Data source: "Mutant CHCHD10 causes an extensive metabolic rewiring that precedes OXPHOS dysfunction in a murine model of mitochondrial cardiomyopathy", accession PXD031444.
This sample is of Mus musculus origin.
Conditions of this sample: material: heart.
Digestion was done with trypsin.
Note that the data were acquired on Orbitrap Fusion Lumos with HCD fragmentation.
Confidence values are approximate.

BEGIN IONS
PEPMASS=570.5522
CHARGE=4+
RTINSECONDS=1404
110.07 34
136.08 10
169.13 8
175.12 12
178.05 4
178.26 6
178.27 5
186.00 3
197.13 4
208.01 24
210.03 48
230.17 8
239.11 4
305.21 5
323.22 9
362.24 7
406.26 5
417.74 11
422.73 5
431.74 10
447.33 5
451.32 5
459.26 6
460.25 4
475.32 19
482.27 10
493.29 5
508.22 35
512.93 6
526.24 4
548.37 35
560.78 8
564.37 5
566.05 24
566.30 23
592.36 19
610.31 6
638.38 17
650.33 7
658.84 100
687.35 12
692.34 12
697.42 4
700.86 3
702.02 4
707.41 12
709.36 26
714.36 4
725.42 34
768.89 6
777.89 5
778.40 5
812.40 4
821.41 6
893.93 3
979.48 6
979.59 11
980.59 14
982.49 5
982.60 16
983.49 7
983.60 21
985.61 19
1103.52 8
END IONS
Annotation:
175.12  y1 +R
692.34  y5
560.78  y9²⁺
610.31  y10²⁺ +V
658.84  y11²⁺ +P
709.36  y12²⁺ +T
777.89  y13²⁺ +H
821.41  y14²⁺ +S
362.24  b1 +(tmtpro)-G
475.32  b2 +I
638.38  b3 +Y
725.42  b4 +S
431.74  b5²⁺ +H
482.27  b6²⁺ +T
1103.52  y9-NH3
650.33  y11-NH3²⁺
768.89  y13-H2O²⁺
812.40  y14-H2O²⁺
893.93  y15-H2O²⁺
707.41  b4-H2O
422.73  b5-H2O²⁺
447.33  a2
697.42  a4
566.05  p-H2O⁴⁺
566.30  p-NH3⁴⁺
169.13  PV-CO internal
197.13  PV internal
239.11  HT internal
110.07  imm H
136.08  imm Y
305.21  intact tag
Interpretation: (tmtpro)-GIYSHTPVSQGRPEQYR
Confidence in the match: 99%
Runners-up: none
Mods: a TMTpro tag on the N-terminus
Chemical formula: C94[13C]7H156N28[15N]2O30
Mass error: +0.8 ppm
Protein: Tubulointerstitial nephritis antigen-like (Tinagl1, Q99JR5)
Location: 378-394
Residues whose order the peaks leave open: S9-R12, P13-Y16